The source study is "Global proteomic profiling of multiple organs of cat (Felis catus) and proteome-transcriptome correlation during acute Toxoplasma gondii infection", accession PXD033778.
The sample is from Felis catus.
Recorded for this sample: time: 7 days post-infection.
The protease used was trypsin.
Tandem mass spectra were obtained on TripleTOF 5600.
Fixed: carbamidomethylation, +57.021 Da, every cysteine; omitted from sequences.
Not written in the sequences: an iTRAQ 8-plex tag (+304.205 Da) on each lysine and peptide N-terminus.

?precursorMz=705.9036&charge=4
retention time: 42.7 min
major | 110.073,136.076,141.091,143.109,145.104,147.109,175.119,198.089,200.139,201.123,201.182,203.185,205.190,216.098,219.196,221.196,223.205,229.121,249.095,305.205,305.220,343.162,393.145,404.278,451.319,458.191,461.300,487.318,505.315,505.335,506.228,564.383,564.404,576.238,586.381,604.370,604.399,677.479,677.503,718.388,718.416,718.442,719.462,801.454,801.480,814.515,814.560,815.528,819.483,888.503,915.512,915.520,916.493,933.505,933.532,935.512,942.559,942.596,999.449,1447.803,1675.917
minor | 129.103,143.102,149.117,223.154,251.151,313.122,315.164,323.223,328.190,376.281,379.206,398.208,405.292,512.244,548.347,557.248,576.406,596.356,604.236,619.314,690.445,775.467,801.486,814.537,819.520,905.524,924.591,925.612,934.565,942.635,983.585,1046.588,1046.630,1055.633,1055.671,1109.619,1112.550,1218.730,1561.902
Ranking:
1) VTVNTNIVDLNDYLQHILK	almost certain, 99%
Modified residues: only the fixed ones | Monoisotopic mass: 2819.6007 Da | Matched intensity: 48% | Cleavages seen: 16 of 18 | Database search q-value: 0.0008 | From protein: Coatomer subunit beta (COPB1, A0ABI7YNT6) | Residues: 853-871 | Neutral mass: 2819.585 Da | Order taken from the database: D9-L10, N11-D12
Peak annotations: 451.319 is y_1 | 564.404 is y_2 | 677.479 is y_3 | 814.537 is y_4 | 942.596 is y_5 | 1055.671 is y_6 | 1218.730 is y_7 | 1447.803 is y_9 | 1675.917 is y_11 | 404.278 is b_1 | 505.335 is b_2 | 604.399 is b_3 | 718.442 is b_4 | 819.483 is b_5 | 933.532 is b_6 | 1046.630 is b_7 | 487.318 is b_2-H2O | 586.381 is b_3-H2O | 801.480 is b_5-H2O | 915.520 is b_6-H2O | 916.493 is b_6-NH3 | 376.281 is a_1 | 576.406 is a_3 | 690.445 is a_4 | 905.524 is a_6 | 201.123 is internal TV | 216.098 is internal NT | 315.164 is internal TVN | 379.206 is internal LQH | 110.073 is Imm-H | 136.076 is Imm-Y